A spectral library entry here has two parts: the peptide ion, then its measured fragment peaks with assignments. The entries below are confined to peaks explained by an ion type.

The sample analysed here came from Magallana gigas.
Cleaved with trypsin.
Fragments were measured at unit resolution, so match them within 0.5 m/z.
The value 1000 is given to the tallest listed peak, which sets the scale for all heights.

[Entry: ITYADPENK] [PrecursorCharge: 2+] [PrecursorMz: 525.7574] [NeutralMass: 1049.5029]
	m_z: 187.09; abundance: 95; ion: a2
	m_z: 215.13; abundance: 198; ion: b2
	m_z: 360.25; abundance: 88; ion: b3-H2O
	m_z: 378.22; abundance: 33; ion: b3
	m_z: 418.84; abundance: 288; ion: y7++
	m_z: 421.20; abundance: 40; ion: a4
	m_z: 449.31; abundance: 66; ion: b4
	m_z: 487.28; abundance: 228; ion: y4
	m_z: 488.40; abundance: 71; ion: y4 isotope
	m_z: 516.94; abundance: 598; ion: prec-H2O++
	m_z: 564.25; abundance: 156; ion: b5
	m_z: 602.26; abundance: 198; ion: y5
	m_z: 603.28; abundance: 64; ion: y5 isotope
	m_z: 673.33; abundance: 258; ion: y6
	m_z: 674.34; abundance: 67; ion: y6 isotope
	m_z: 790.39; abundance: 41; ion: b7
	m_z: 836.35; abundance: 1000; ion: y7
	m_z: 837.34; abundance: 364; ion: y7 isotope
	m_z: 937.43; abundance: 81; ion: y8
	m_z: 938.37; abundance: 36; ion: y8 isotope
//
Certainty: 99%

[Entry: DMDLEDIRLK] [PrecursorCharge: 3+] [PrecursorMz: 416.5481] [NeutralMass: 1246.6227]
	m_z: 219.09; abundance: 115; ion: a2
	m_z: 247.11; abundance: 51; ion: b2
	m_z: 265.34; abundance: 48; ion: y4++
	m_z: 387.42; abundance: 25; ion: y6++
	m_z: 398.29; abundance: 21; ion: y3-H2O
	m_z: 443.95; abundance: 103; ion: y7++
	m_z: 501.44; abundance: 1000; ion: y8++
	m_z: 566.94; abundance: 22; ion: y9++
//
Certainty: 99%

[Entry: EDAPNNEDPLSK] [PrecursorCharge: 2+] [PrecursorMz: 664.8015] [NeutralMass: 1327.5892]
	m_z: 234.21; abundance: 33; ion: y2
	m_z: 316.23; abundance: 27; ion: b3
	m_z: 426.38; abundance: 43; ion: y4-H2O
	m_z: 444.36; abundance: 217; ion: y4
	m_z: 445.45; abundance: 47; ion: y4 isotope
	m_z: 507.43; abundance: 1000; ion: y9++
	m_z: 542.91; abundance: 350; ion: y10++
	m_z: 559.34; abundance: 196; ion: y5
	m_z: 560.35; abundance: 68; ion: y5 isotope
	m_z: 655.68; abundance: 286; ion: prec-H2O++
	m_z: 688.41; abundance: 75; ion: y6
	m_z: 689.47; abundance: 26; ion: y6 isotope
	m_z: 752.38; abundance: 125; ion: b7-H2O
	m_z: 802.42; abundance: 64; ion: y7
	m_z: 803.37; abundance: 33; ion: y7 isotope
	m_z: 885.39; abundance: 77; ion: b8
	m_z: 886.47; abundance: 44; ion: b8 isotope
	m_z: 916.46; abundance: 29; ion: y8
	m_z: 1013.52; abundance: 198; ion: y9
	m_z: 1014.52; abundance: 91; ion: y9 isotope
	m_z: 1084.51; abundance: 34; ion: y10
//
Certainty: 99%